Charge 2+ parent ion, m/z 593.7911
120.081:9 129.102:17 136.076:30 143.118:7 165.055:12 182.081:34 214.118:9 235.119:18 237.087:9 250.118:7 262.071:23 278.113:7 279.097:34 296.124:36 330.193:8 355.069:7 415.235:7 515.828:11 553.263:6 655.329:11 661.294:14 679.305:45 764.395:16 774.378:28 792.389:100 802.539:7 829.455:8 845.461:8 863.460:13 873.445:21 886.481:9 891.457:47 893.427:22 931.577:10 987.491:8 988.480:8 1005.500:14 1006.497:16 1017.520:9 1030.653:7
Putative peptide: HPLSDELVNY (confidence 0.99)
Formula: C53H79N13O18
Theoretical neutral mass: 1185.5666 Da
Matched intensity: 72%
Bonds covered: 5 of 9
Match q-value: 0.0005
Taxon: Homo sapiens
Measured neutral mass: 1185.568 Da
Order taken from the database: H1-P2, L3-E6
Explained peaks: immonium Y 136.076, y1 182.081, internal VN 214.118, b2 235.119, y2-H2O 278.113, y2-NH3 279.097, y2 296.124, b3-H2O 330.193, internal PLSDEL 655.329, b6-H2O 661.294, b6 679.305, a7 764.395, b7-H2O 774.378, b7 792.389, a8 863.460, b8-H2O 873.445, b8 891.457, b9-H2O 987.491, b9-NH3 988.480, b9 1005.500, b9 isotope 1006.497

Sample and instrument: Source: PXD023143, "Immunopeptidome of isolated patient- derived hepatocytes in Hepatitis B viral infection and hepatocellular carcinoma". Sample from Homo sapiens. HLA-I immunoprecipitation from isolated hepatocytes; peptides eluted with 0.15% TFA, 10 kDa filtered, C18/HLB desalted; nanoLC (50 cm C18, 2 h gradient) on Orbitrap Fusion Lumos, positive mode, DDA with HCD fragmentation. No enzymatic digestion preceded the measurement of these peptides. Tandem mass spectra were obtained on Orbitrap Fusion Lumos by means of HCD fragmentation.